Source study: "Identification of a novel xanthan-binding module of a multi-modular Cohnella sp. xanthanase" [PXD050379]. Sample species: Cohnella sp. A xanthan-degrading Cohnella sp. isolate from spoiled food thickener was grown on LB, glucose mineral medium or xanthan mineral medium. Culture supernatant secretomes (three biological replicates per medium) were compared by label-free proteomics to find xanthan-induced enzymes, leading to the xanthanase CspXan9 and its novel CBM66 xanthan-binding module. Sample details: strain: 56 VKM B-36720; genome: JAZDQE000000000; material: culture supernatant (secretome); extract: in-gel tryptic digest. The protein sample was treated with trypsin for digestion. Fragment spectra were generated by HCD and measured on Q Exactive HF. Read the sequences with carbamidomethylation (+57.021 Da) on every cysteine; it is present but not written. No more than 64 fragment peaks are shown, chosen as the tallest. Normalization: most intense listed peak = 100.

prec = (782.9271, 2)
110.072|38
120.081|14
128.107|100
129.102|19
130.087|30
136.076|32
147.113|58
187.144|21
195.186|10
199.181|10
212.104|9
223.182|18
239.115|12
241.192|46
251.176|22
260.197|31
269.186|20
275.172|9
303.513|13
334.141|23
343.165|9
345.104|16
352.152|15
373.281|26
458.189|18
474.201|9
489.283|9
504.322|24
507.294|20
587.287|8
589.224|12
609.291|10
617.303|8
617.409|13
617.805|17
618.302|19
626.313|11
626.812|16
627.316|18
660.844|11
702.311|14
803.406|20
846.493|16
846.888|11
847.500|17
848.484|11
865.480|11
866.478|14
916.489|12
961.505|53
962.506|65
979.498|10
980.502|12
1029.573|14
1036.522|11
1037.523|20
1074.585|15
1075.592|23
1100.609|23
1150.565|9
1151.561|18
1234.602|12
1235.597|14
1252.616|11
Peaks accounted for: 147.11 -> y1, 275.17 -> y3, 803.41 -> y7, 916.49 -> y8, 1029.57 -> y9, 1100.61 -> y10, 352.15 -> b3, 129.10 -> y1-H2O, 130.09 -> y1-NH3, 334.14 -> b3-H2O, 110.07 -> imm H, 136.08 -> imm Y
Best match: TSYIALIHYLDGAK (0.99)
Elemental formula: C73H113N17O21 | Mass error: +6.4 ppm | Backbone bonds with an ion: 7 of 13 | Observed mass: 1563.840 Da